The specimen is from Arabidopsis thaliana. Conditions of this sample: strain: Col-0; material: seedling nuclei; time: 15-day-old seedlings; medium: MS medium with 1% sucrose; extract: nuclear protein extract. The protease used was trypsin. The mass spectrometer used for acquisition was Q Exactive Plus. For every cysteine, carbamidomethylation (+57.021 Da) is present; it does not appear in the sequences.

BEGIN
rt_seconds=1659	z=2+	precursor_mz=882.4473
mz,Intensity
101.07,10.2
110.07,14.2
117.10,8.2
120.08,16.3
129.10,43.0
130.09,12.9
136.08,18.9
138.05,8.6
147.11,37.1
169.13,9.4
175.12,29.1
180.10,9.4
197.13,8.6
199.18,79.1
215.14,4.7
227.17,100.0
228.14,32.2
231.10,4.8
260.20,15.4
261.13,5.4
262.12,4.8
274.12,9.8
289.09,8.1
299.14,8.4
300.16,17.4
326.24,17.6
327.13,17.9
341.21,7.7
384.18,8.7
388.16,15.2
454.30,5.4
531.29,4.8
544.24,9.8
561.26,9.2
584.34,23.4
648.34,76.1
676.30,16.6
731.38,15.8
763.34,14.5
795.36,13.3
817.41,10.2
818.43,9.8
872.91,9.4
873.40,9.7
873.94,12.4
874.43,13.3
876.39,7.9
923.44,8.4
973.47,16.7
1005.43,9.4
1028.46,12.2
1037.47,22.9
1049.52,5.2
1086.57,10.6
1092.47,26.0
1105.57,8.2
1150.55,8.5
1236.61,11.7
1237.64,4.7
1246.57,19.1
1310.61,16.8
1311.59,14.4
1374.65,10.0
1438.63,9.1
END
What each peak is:
imm(Q)	101.07
y1-H2O	129.10
y1-NH3	130.09
y1	147.11
a2	199.18
b2	227.17
internal-VQ	228.14
y2	260.20
internal-M[Oxidation]I	261.13
internal-CL	274.12
internal-QC	289.09
b3	326.24
internal-IVQ	341.21
internal-VQC	388.16
b4	454.30
y6	648.34
y7	795.36
parent-NH3++	873.94
y8	923.44
y9-CH4SO	973.47
y9	1037.47
y10	1150.55
y11	1310.61
y12-CH4SO	1374.65
y12	1438.63
Putative peptide: IIVQCLNQM[Oxidation]PSGM[Oxidation]IK 99%
Mods: oxidation on M9 and oxidation on M13 | Chemical formula: C74H130N20O23S3 | Theoretical neutral mass: 1762.8780 Da | Mass error: +1.2 ppm | Share of listed intensity explained: 56% | Bonds covered: 10 of 14 | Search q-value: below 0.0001 | Precursor neutral mass: 1762.880 Da